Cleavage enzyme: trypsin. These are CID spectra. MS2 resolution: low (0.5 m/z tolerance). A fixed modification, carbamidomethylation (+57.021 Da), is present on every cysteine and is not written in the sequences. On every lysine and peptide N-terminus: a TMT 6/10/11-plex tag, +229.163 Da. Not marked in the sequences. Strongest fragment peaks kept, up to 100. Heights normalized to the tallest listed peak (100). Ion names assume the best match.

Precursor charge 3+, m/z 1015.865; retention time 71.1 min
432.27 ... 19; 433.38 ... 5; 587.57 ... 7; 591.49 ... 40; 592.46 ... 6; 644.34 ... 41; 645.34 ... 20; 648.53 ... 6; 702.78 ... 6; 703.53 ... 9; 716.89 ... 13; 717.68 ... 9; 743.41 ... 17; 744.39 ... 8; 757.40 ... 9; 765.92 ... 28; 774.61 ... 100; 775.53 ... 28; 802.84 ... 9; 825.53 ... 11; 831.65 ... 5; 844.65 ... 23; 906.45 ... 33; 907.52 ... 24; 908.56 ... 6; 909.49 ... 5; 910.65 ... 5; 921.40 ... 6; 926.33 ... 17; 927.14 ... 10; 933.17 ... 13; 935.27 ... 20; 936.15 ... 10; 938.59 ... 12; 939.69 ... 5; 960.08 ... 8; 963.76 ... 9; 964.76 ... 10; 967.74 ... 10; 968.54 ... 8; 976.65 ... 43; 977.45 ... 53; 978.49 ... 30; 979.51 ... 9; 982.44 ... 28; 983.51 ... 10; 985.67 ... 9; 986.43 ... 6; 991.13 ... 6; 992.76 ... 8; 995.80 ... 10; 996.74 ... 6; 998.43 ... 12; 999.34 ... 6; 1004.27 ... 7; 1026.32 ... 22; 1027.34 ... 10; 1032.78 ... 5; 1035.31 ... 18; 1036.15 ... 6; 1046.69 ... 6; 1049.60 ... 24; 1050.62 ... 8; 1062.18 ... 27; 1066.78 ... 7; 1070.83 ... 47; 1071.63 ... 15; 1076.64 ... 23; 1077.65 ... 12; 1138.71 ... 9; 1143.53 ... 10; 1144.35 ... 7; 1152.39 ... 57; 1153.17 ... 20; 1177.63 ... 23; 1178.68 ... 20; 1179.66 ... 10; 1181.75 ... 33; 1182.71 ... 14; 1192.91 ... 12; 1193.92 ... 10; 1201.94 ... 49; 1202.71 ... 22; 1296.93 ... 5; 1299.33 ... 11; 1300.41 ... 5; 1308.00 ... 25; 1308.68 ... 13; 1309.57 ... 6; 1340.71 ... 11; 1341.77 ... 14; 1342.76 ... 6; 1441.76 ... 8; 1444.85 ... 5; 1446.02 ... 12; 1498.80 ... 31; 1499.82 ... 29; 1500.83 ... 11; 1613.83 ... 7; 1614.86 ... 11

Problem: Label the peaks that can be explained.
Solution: 432.27 -> y4 | 433.38 -> y4 isotope | 587.57 -> b1 | 591.49 -> b6(2+) | 644.34 -> y6 | 645.34 -> y6 isotope | 648.53 -> b7(2+) | 716.89 -> b8(2+) | 743.41 -> y7 | 744.39 -> y7 isotope | 774.61 -> b9(2+) | 825.53 -> b3 | 844.65 -> b11-18(2+) | 906.45 -> y8 | 907.52 -> y8 isotope | 933.17 -> y17(2+) | 935.27 -> b12(2+) | 938.59 -> b4 | 939.69 -> b4 isotope | 976.65 -> b13-18(2+) | 977.45 -> y9 | 978.49 -> y9 isotope | 985.67 -> b13(2+) | 1035.31 -> b14(2+) | 1066.78 -> b5 | 1070.83 -> b15(2+) | 1076.64 -> y10 | 1077.65 -> y10 isotope | 1152.39 -> b16(2+) | 1177.63 -> y11 | 1178.68 -> y11 isotope | 1181.75 -> b6 | 1182.71 -> b6 isotope | 1201.94 -> b17(2+) | 1308.00 -> b19(2+) | 1340.71 -> y12 | 1441.76 -> y13 | 1498.80 -> y14 | 1499.82 -> y14 isotope | 1613.83 -> y15

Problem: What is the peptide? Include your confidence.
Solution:
#1 KTHIQDNHDGTYTVAYVPDVTGR, 99%

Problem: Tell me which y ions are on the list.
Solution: y4, y6, y7, y8, y9, y10, y11, y12, y13, y14, y15 and y17.

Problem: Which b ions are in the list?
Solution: b1, b3, b4, b5, b6, b7, b8, b9, b12, b13, b14, b15, b16, b17 and b19.